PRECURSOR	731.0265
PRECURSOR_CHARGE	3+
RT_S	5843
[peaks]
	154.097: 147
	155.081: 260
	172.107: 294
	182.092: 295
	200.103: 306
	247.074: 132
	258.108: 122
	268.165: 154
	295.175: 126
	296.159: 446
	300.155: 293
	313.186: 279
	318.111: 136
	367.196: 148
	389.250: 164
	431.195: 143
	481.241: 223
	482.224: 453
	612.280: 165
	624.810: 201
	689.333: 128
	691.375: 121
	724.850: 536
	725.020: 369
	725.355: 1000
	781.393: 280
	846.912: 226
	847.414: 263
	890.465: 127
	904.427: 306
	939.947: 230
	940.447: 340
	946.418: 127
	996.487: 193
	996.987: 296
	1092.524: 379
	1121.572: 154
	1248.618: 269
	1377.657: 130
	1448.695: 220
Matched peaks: y3 (389.25); y7 (890.47); y9 (1092.52); y11 (1248.62); y11 2+ (624.81); y12 (1377.66); y12 2+ (689.33); y13 (1448.70); y13 2+ (724.85); y14 2+ (781.39); y15 2+ (846.91); y16 2+ (904.43); y17 2+ (939.95); y18 2+ (996.49); b2 (200.10); b3 (313.19); b2-H2O (182.09); b3-H2O (295.18); b3-NH3 (296.16); b4-NH3 (367.20); b5-H2O (481.24); b5-NH3 (482.22); b6-H2O (612.28); a2 (172.11); precursor-H2O 3+ (725.02); precursor-NH3 3+ (725.36); internal DM (247.07); internal AEG (258.11); internal LAD (300.16); internal ADM (318.11); internal LADM (431.20); y15 2+ M+1 (847.41); y17 2+ M+1 (940.45); y18 2+ M+1 (996.99)
ID: QALADMIAEGVSDETRDNKK (99%)
Formula: C89H151N27O35S; Monoisotopic mass: 2190.0587 Da; Mass error: -0.5 ppm; Share of listed intensity explained: 91%; Taxon: Ruegeria pomeroyi; Measured neutral mass: 2190.058 Da; Order not shown by the fragments: Q1-A2, G10-V11, S12-D13, E14-D17, N18-K20

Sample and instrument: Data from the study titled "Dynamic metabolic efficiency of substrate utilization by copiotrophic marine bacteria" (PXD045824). The study covers Alteromonas macleodii and Ruegeria pomeroyi DSS-3. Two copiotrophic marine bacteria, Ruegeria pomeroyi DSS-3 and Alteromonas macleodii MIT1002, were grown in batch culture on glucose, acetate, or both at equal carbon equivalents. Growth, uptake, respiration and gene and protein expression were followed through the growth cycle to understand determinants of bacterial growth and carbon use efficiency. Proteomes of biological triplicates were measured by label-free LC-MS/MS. Proteins were digested with trypsin. Instrument for these spectra: Orbitrap Fusion.